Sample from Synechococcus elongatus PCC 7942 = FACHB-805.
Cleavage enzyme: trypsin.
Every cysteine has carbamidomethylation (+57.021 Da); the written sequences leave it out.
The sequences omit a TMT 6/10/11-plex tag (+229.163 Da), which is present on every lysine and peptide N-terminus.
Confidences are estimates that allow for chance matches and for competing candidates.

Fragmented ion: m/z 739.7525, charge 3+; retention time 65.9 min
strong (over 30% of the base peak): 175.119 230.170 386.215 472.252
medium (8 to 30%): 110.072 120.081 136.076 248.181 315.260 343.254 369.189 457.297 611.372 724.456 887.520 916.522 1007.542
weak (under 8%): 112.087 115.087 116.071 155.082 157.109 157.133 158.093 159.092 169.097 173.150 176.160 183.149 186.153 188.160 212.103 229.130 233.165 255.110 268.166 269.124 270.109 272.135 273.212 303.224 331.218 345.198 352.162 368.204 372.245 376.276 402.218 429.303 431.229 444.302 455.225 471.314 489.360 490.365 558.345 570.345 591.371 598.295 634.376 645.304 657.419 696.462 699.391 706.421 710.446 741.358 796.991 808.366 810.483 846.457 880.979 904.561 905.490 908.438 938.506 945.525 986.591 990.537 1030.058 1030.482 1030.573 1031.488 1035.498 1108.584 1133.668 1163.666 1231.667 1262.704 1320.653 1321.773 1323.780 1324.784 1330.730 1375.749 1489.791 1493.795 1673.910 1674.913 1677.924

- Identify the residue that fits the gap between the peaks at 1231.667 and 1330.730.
  The two peaks differ by 99.063; this matches valine (V), residue mass 99.068.

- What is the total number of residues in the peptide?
  15 residues long.

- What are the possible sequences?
  1. INPGLYVFEKPDPNR: 99%

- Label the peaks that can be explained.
  175.119	y1
386.215	y3
598.295	y5
1231.667	y8
1330.730	y9
1493.795	y10
880.979	y13++
343.254	b1
457.297	b2
611.372	b4
724.456	b5
887.520	b6
986.591	b7
1262.704	b9
810.483	b10++
916.522	b12++
157.109	y1-H2O
158.093	y1-NH3
272.135	y2-NH3
368.204	y3-H2O
369.189	y3-NH3
315.260	a1
429.303	a2
696.462	a5
155.082	internal-PG
212.103	internal-NP
268.166	internal-PGL
269.124	internal-NPG
431.229	internal-PGLY
570.345	internal-KPD
634.376	internal-FEK
699.391	internal-EKPD
112.087	immonium R-NH3
120.081	immonium F
136.076	immonium Y
230.170	whole tag

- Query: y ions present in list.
  y1, y3, y5, y8, y9, y10 and y13.

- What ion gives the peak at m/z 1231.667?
  The signal at m/z 1231.667 corresponds to y8, namely the last 8 residues (FEKPDPNR), charge 1+.